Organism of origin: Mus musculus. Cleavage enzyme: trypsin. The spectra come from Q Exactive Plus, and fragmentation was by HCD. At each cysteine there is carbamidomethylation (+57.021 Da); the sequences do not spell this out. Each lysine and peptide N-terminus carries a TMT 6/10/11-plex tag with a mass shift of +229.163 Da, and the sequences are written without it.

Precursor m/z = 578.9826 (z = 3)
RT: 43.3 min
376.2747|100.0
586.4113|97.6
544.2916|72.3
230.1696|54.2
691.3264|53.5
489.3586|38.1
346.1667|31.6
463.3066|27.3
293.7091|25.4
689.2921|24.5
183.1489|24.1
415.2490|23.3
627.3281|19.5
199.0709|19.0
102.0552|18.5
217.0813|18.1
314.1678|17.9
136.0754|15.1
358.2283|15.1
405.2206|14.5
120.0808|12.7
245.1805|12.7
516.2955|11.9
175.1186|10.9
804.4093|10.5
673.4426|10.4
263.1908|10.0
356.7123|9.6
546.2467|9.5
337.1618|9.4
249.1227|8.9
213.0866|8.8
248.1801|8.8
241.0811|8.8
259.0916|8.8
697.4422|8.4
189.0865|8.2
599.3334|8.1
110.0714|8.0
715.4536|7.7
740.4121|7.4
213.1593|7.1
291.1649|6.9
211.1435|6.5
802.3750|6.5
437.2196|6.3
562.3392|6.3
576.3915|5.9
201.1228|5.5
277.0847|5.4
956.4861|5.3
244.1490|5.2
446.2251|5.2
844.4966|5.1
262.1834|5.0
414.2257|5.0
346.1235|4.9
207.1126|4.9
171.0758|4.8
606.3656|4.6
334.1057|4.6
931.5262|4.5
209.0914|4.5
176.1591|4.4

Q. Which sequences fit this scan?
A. GAGEM[+15.9949]LSEEPLK (99%)

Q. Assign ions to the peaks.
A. 376.27 = y1 +K, 489.36 = y2 +L, 245.18 = y2++, 586.41 = y3 +P, 293.71 = y3++, 715.45 = y4 +E, 844.50 = y5 +E, 931.53 = y6 +S, 358.23 = b2 +GA, 415.25 = b3 +G, 544.29 = b4 +E, 691.33 = b5 +M[+15.9949], 804.41 = b6 +L, 697.44 = y4-H2O, 627.33 = b5-CH4SO, 740.41 = b6-CH4SO, 956.49 = b8-CH4SO, 516.30 = a4, 183.15 = int. PL-CO, 189.09 = int. SE-CO, 199.07 = int. SE-H2O, 201.12 = int. LS, 211.14 = int. PL, 217.08 = int. SE, 241.08 = int. EE-H2O, 259.09 = int. EE, 277.08 = int. EM[+15.9949], 334.11 = int. GEM[+15.9949], 346.12 = int. SEE, 102.06 = imm. E, 230.17 = whole tag